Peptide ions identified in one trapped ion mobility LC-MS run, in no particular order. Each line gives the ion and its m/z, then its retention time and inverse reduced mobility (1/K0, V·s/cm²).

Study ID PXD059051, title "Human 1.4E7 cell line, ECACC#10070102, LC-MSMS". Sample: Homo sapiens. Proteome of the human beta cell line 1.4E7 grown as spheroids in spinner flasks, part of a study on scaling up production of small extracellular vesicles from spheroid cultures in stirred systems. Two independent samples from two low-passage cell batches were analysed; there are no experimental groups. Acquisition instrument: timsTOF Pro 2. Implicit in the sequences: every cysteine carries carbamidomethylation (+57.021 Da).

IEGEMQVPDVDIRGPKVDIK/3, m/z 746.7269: 29.8 min, 1/K0 0.974
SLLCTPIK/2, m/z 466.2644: 23.1 min, 1/K0 0.805
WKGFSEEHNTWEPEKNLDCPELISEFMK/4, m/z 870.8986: 36.7 min, 1/K0 1.041
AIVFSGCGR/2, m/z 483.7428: 17.3 min, 1/K0 0.792
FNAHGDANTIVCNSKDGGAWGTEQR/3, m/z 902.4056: 18.5 min, 1/K0 1.021
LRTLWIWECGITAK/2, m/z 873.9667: 37.4 min, 1/K0 1.115
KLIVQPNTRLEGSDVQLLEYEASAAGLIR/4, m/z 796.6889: 40.4 min, 1/K0 1.027
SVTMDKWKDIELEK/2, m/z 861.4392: 25.1 min, 1/K0 1.073
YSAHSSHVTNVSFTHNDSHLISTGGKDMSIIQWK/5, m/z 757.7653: 27.3 min, 1/K0 1.003
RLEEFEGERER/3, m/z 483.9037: 9.7 min, 1/K0 0.768
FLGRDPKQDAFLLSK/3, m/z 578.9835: 26.4 min, 1/K0 0.820
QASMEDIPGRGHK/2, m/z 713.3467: 9.1 min, 1/K0 0.967
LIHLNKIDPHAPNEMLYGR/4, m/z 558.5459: 27.0 min, 1/K0 0.848
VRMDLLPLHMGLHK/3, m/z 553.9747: 30.9 min, 1/K0 0.841
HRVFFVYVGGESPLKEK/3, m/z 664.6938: 26.1 min, 1/K0 0.949
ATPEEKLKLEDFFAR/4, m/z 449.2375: 32.4 min, 1/K0 0.772
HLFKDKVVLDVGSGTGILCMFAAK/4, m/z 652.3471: 38.1 min, 1/K0 0.926
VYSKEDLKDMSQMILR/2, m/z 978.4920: 32.0 min, 1/K0 1.213
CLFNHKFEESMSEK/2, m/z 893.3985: 19.7 min, 1/K0 1.093
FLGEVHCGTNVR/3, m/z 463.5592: 14.4 min, 1/K0 0.756
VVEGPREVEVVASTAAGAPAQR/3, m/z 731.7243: 25.9 min, 1/K0 1.018
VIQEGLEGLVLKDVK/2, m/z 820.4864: 34.1 min, 1/K0 1.133
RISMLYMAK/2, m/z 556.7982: 22.1 min, 1/K0 0.901
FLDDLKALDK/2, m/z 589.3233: 29.4 min, 1/K0 0.916
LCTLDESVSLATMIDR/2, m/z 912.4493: 38.6 min, 1/K0 1.118
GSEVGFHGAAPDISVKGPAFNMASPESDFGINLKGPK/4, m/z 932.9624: 34.5 min, 1/K0 1.116
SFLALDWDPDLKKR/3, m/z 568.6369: 34.1 min, 1/K0 0.801
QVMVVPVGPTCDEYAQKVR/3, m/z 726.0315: 26.9 min, 1/K0 0.948
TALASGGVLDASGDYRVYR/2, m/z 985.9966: 26.7 min, 1/K0 1.229
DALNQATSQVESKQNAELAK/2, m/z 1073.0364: 19.8 min, 1/K0 1.216
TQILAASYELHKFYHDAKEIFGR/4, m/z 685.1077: 37.5 min, 1/K0 0.895
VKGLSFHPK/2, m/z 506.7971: 10.8 min, 1/K0 0.863
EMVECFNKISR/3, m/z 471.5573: 18.6 min, 1/K0 0.764
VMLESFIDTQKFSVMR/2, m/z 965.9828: 37.6 min, 1/K0 1.220
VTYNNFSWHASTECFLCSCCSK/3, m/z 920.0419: 32.6 min, 1/K0 0.963
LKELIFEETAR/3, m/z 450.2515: 25.2 min, 1/K0 0.762
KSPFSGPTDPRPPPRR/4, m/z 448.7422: 10.9 min, 1/K0 0.761
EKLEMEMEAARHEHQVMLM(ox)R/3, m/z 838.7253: 21.6 min, 1/K0 1.034
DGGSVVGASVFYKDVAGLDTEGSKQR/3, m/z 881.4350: 33.7 min, 1/K0 1.110
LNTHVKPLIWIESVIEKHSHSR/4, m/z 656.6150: 36.6 min, 1/K0 0.873
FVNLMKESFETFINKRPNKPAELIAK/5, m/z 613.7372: 34.7 min, 1/K0 0.879
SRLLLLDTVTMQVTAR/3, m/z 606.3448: 37.7 min, 1/K0 0.850
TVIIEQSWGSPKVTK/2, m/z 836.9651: 23.9 min, 1/K0 1.086
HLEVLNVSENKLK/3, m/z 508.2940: 19.3 min, 1/K0 0.828
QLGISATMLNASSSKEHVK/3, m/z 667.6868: 22.3 min, 1/K0 0.915
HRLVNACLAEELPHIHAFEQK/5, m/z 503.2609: 29.1 min, 1/K0 0.805
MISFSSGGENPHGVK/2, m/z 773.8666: 17.1 min, 1/K0 1.031
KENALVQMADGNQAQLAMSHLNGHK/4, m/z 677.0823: 28.3 min, 1/K0 0.892
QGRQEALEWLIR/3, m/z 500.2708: 33.4 min, 1/K0 0.784
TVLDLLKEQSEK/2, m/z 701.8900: 31.8 min, 1/K0 1.018
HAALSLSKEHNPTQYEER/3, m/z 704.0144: 11.7 min, 1/K0 0.905
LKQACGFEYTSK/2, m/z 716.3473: 12.8 min, 1/K0 0.978
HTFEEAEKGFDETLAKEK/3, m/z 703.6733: 23.1 min, 1/K0 0.946
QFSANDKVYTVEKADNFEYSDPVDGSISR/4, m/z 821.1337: 28.2 min, 1/K0 1.018
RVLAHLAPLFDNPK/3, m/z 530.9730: 27.1 min, 1/K0 0.842
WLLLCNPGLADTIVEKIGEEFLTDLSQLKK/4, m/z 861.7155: 42.5 min, 1/K0 1.070
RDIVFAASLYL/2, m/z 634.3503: 40.8 min, 1/K0 0.921
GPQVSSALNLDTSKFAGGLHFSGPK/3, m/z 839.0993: 33.6 min, 1/K0 1.074
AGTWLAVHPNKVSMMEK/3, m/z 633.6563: 24.1 min, 1/K0 0.857
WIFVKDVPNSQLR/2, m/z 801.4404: 30.8 min, 1/K0 1.055
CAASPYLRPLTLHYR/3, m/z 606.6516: 27.0 min, 1/K0 0.865